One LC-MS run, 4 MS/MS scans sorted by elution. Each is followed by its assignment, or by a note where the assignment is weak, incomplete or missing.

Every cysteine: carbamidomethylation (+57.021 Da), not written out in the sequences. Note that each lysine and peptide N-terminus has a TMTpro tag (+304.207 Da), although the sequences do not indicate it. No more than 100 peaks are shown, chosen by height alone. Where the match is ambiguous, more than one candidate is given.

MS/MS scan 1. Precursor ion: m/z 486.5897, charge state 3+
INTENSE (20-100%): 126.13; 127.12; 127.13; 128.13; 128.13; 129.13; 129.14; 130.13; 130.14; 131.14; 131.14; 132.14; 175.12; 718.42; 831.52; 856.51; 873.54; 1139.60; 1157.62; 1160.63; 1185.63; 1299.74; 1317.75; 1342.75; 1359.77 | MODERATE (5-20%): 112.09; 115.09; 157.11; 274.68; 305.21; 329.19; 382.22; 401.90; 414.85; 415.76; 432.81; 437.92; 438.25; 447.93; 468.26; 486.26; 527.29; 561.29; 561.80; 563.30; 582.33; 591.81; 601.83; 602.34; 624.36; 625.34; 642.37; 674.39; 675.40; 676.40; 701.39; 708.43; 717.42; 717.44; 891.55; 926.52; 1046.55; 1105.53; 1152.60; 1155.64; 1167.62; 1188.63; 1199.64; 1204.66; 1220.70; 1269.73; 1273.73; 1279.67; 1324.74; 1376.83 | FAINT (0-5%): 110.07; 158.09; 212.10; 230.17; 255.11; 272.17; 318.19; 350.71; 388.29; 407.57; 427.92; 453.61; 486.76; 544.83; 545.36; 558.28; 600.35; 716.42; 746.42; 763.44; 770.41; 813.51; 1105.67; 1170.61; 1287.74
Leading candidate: SRST(+79.97)PVRDR
Assignment confidence: 80%
Also possible: SRS(+79.97)TPVRDR (confidence 5%)
Localization is not certain.
Source protein: Apoptotic chromatin condensation inducer in the nucleus (Acin1, Q9JIX8)
Observed mass: 1456.747 Da
Annotated peaks for the first candidate: 175.12 [y1] | 642.37 [y5] | 274.68 [b2++] | 318.19 [b3++] | 157.11 [y1-H2O] | 158.09 [y1-NH3] | 624.36 [y5-H2O] | 625.34 [y5-NH3] | 718.42 [b4-H3PO4] | 112.09 [imm(R-NH3)] | 305.21 [cleaved tag] | 126.13 [tag reporter] | 127.12 [tag reporter] | 127.13 [tag reporter] | 128.13 [tag reporter] | 128.13 [tag reporter] | 129.13 [tag reporter] | 129.14 [tag reporter] | 130.13 [tag reporter] | 130.14 [tag reporter] | 131.14 [tag reporter] | 131.14 [tag reporter] | 132.14 [tag reporter]

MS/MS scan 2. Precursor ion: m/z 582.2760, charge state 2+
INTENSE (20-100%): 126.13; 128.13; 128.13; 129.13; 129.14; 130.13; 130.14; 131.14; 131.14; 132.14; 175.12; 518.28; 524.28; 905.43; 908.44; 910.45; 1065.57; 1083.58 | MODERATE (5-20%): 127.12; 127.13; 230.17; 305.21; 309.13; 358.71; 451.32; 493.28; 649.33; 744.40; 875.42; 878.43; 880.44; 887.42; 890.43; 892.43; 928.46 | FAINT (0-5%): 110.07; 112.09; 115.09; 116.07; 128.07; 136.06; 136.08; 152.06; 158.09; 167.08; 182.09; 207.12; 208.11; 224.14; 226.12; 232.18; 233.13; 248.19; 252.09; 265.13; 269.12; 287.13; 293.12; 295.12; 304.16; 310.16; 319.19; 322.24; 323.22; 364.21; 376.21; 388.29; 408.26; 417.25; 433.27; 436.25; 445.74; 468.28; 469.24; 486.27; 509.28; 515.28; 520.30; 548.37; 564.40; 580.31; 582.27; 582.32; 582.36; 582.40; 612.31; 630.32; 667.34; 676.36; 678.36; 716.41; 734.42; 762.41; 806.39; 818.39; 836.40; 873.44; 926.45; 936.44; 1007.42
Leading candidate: MGSS(+79.97)IER
Assignment confidence: 80%
Also possible: MGSS(+79.97)LER (confidence 10%)
These differ only by I and L, which have the same mass.
Observed mass: 1162.537 Da
Annotated peaks for the first candidate: 175.12 [y1] | 304.16 [y2] | 417.25 [y3] | 436.25 [b1] | 493.28 [b2] | 580.31 [b3] | 158.09 [y1-NH3] | 287.13 [y2-NH3] | 486.27 [y4-H3PO4] | 630.32 [y6-H3PO4] | 649.33 [b4-H3PO4] | 762.41 [b5-H3PO4] | 408.26 [a1] | 112.09 [imm(R-NH3)] | 305.21 [cleaved tag] | 126.13 [tag reporter] | 127.12 [tag reporter] | 127.13 [tag reporter] | 128.13 [tag reporter] | 128.13 [tag reporter] | 129.13 [tag reporter] | 129.14 [tag reporter] | 130.13 [tag reporter] | 130.14 [tag reporter] | 131.14 [tag reporter] | 131.14 [tag reporter] | 132.14 [tag reporter]

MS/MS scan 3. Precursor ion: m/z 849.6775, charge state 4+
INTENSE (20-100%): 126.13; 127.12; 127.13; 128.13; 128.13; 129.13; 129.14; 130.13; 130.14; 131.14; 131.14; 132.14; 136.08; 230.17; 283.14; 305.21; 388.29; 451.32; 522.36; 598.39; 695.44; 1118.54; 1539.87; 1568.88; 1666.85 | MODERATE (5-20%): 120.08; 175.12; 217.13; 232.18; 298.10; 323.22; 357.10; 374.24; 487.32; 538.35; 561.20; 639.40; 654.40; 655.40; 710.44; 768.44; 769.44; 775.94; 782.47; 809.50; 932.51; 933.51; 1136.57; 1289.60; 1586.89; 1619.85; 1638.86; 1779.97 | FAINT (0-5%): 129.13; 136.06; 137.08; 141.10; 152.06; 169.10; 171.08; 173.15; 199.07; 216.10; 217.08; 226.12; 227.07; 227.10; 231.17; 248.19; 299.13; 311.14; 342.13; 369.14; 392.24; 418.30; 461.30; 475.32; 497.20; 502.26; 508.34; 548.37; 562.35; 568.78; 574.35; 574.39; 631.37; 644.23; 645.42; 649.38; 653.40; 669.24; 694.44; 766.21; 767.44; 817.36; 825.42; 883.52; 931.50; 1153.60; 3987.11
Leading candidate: SISGTS(+79.97)TSEKPNSM(+15.99)DTANTSPFK
Assignment confidence: 30%
Also possible: SISGT(+79.97)STSEKPNSM(+15.99)DTANTSPFK (confidence 25%); SISGTSTS(+79.97)EKPNSM(+15.99)DTANTSPFK (confidence 15%); SISGTST(+79.97)SEKPNSM(+15.99)DTANTSPFK (confidence 10%)
Localization is not certain.
Source protein: RAS protein activator like 2 (Rasal2, E9PW37)
Observed mass: 3394.681 Da
Annotated peaks for the first candidate: 451.32 [y1] | 598.39 [y2] | 695.44 [y3] | 782.47 [y4] | 883.52 [y5] | 392.24 [b1] | 649.38 [b4] | 1666.85 [b10] | 487.32 [b2-H2O] | 574.35 [b3-H2O] | 631.37 [b4-H2O] | 1136.57 [b9-H3PO4] | 1568.88 [b10-H3PO4] | 825.42 [b10-NH3++] | 1779.97 [b12-H3PO4] | 1638.86 [a10] | 299.13 [internal-PNS] | 561.20 [internal-PNSM(+15.99)D] | 120.08 [imm(F)] | 305.21 [cleaved tag] | 126.13 [tag reporter] | 127.12 [tag reporter] | 127.13 [tag reporter] | 128.13 [tag reporter] | 128.13 [tag reporter] | 129.13 [tag reporter] | 129.13 [tag reporter] | 129.14 [tag reporter] | 130.13 [tag reporter] | 130.14 [tag reporter] | 131.14 [tag reporter] | 131.14 [tag reporter] | 132.14 [tag reporter]

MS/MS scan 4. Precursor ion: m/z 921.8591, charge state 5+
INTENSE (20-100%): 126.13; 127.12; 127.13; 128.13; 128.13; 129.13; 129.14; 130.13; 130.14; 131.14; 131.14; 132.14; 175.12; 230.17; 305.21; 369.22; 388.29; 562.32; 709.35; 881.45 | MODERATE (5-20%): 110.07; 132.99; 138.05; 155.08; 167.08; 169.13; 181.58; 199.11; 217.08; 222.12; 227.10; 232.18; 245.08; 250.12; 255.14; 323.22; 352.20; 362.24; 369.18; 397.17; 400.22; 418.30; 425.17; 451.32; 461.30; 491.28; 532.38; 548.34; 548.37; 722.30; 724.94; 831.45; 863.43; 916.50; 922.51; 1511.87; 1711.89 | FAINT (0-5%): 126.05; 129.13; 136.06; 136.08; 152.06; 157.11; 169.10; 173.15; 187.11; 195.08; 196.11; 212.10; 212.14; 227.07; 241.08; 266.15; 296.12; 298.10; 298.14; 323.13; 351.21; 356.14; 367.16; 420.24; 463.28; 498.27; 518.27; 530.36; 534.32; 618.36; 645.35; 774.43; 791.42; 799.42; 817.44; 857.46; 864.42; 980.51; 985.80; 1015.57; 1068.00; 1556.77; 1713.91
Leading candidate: GEAM(+15.99)ATVVKPEES(+79.97)PAEVTS(+79.97)PVGPEKDPGSAAEPPR
Assignment confidence: 60%
Also possible: GEAM(+15.99)ATVVKPEES(+79.97)PAEVT(+79.97)SPVGPEKDPGSAAEPPR (confidence 10%); GEAM(+15.99)ATVVKPEESPAEVT(+79.97)S(+79.97)PVGPEKDPGSAAEPPR (confidence 10%)
Localization is not certain.
Observed mass: 4604.259 Da
Annotated peaks for the first candidate: 175.12 [y1] | 369.22 [y3] | 498.27 [y4] | 1711.89 [y14] | 362.24 [b1] | 491.28 [b2] | 562.32 [b3] | 709.35 [b4] | 980.51 [b7] | 1511.87 [b9] | 157.11 [y1-H2O] | 255.14 [y2-NH3] | 351.21 [y3-H2O] | 352.20 [y3-NH3] | 864.42 [y9-NH3] | 645.35 [b4-CH4SO] | 817.44 [b6-CH4SO] | 863.43 [b6-H2O] | 916.50 [b7-CH4SO] | 1015.57 [b8-CH4SO] | 463.28 [a2] | 534.32 [a3] | 155.08 [internal-GP] | 169.10 [internal-PA] | 199.11 [internal-PE-CO] | 227.10 [internal-PE] | 298.14 [internal-PAE] | 356.14 [internal-PEE] | 369.18 [internal-AAEP] | 530.36 [internal-KP] | 532.38 [internal-VK] | 548.34 [internal-KD] | 774.43 [internal-PEKD] | 305.21 [cleaved tag] | 126.13 [tag reporter] | 127.12 [tag reporter] | 127.13 [tag reporter] | 128.13 [tag reporter] | 128.13 [tag reporter] | 129.13 [tag reporter] | 129.13 [tag reporter] | 129.14 [tag reporter] | 130.13 [tag reporter] | 130.14 [tag reporter] | 131.14 [tag reporter] | 131.14 [tag reporter] | 132.14 [tag reporter]

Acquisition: Organism: Mus musculus. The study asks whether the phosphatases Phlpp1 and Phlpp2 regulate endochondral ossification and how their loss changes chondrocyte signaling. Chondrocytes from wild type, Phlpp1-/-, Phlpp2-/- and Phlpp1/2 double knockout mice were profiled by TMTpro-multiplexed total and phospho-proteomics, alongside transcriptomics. Conditions of this sample: material: chondrocytes; extract: phosphopeptide enriched (Fe-NTA); fraction: 12. The proteins were cleaved with trypsin. The peptides were measured on Orbitrap Fusion Lumos.